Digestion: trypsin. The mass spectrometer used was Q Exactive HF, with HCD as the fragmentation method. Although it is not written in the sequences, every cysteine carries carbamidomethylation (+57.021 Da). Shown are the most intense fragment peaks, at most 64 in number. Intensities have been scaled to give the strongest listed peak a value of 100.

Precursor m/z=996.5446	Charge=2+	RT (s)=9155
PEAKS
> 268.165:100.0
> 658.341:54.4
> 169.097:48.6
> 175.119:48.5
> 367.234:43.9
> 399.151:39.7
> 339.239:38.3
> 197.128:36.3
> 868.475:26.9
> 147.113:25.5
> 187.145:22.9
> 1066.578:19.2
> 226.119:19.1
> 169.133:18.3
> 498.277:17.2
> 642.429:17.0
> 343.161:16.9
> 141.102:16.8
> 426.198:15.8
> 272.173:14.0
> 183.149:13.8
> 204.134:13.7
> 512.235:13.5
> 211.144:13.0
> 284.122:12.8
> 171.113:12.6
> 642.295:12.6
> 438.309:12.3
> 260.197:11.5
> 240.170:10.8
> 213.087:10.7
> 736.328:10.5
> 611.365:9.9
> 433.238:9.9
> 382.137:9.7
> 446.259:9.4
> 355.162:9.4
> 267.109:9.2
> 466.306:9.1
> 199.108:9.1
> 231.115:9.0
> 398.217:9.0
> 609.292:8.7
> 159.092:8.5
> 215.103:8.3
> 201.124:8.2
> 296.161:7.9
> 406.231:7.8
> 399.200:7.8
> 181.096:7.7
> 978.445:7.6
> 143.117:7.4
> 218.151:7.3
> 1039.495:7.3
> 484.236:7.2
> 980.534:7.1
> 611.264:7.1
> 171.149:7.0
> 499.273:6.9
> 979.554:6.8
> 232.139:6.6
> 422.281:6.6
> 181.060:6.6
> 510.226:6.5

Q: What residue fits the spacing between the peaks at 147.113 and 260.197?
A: A gap of 113.084 fits leucine or isoleucine (L/I), residue mass 113.084.

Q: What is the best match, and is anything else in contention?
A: VPAVVMLTDPTPLPDADLK
ID confidence: very high

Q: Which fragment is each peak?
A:
* 147.113 = y1
* 169.133 = a2
* 197.128 = b2
* 240.170 = a3
* 260.197 = y2
* 268.165 = b3
* 284.122 = internal-PDA
* 296.161 = internal-PTP
* 339.239 = a4
* 367.234 = b4
* 399.151 = internal-PDAD
* 438.309 = a5
* 446.259 = y4
* 466.306 = b5
* 498.277 = internal-PAVVM
* 512.235 = internal-PDADL
* 609.292 = internal-PLPDAD
* 658.341 = y6
* 868.475 = y8
* 1066.578 = y10

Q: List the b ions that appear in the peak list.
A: b2, b3, b4 and b5.

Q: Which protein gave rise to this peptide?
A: VWFA domain-containing protein (CHLRE_09g401900v5, A0A2K3DCR6), residues 516 to 534.

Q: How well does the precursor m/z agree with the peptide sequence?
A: The deviation from the calculated m/z of 996.5397 is +4.9 ppm.